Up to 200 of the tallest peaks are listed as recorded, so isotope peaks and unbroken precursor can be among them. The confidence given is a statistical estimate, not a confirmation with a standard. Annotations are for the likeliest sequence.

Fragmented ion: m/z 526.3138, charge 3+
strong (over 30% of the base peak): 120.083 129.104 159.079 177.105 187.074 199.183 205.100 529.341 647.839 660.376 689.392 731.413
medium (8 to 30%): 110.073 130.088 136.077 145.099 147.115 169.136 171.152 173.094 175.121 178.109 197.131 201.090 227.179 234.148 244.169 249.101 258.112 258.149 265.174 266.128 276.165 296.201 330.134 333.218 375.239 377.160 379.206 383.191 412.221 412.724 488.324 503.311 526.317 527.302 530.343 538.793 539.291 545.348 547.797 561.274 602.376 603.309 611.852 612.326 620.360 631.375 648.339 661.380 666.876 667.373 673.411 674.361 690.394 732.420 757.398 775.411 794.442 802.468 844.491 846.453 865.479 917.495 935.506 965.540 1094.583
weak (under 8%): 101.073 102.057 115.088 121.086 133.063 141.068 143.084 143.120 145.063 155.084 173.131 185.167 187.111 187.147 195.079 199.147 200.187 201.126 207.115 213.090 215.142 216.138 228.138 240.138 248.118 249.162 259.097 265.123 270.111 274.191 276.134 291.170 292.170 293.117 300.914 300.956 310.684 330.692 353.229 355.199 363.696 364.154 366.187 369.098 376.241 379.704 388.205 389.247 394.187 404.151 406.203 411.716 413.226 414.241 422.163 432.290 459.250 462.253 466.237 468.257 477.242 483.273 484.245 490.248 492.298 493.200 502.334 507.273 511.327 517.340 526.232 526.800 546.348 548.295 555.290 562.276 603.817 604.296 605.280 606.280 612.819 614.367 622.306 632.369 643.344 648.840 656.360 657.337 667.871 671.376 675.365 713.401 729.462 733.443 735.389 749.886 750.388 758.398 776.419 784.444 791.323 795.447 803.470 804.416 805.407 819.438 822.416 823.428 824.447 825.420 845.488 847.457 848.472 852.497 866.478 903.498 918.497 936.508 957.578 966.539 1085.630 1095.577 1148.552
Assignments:
m/z 101.073: immonium Q
m/z 110.073: immonium H
m/z 129.104: y1-H2O
m/z 130.088: y1-NH3
m/z 147.115: y1
m/z 199.183: a2
m/z 200.187: a2 iso1
m/z 216.138: y2-H2O
m/z 227.179: b2
m/z 234.148: y2
m/z 265.174: y5++
m/z 296.201: internal PVV
m/z 310.684: b5++
m/z 333.218: y3
m/z 394.187: internal QHQ
m/z 432.290: y4
m/z 459.250: b8-H2O++
m/z 468.257: b8++
m/z 492.298: b4
m/z 507.273: internal IQHQ
m/z 511.327: y5-H2O
m/z 526.317: prec+++
m/z 529.341: y5
m/z 530.343: y5 iso1
m/z 611.852: y11++
m/z 620.360: b5
m/z 666.876: y12-H2O++
m/z 667.373: y12-NH3++
m/z 667.871: y12-NH3++ iso1
m/z 729.462: y7
m/z 733.443: b6
m/z 844.491: y8
m/z 845.488: y8 iso1
m/z 848.472: b7
m/z 917.495: b8-H2O
m/z 918.497: b8-H2O iso1
m/z 935.506: b8
m/z 936.508: b8 iso1
m/z 957.578: y9
m/z 1085.630: y10
Candidate: IIQHQIDSLPVVSK
Assignment confidence: 99%
Not ruled out: none in contention
PTMs: none
Mass error: +13.4 ppm
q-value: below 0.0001
Protein match: Transcriptional repressor CcpN (CKN69_09700, A0A2R8A0N5)
Organism: Carnobacterium divergens
Neutral mass: 1575.920 Da
Order taken from the database: none
Likely interfering peptide: DAAYEIIEK (2+), giving b2 187.074, b3 258.112, y3 389.247, y4 502.334, y5 631.375, y6 794.442, y7 865.479

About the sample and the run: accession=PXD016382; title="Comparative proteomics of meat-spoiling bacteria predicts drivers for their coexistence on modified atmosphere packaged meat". Digestion of the proteins employed trypsin. Fragment spectra were generated by HCD and measured on Q Exactive HF-X.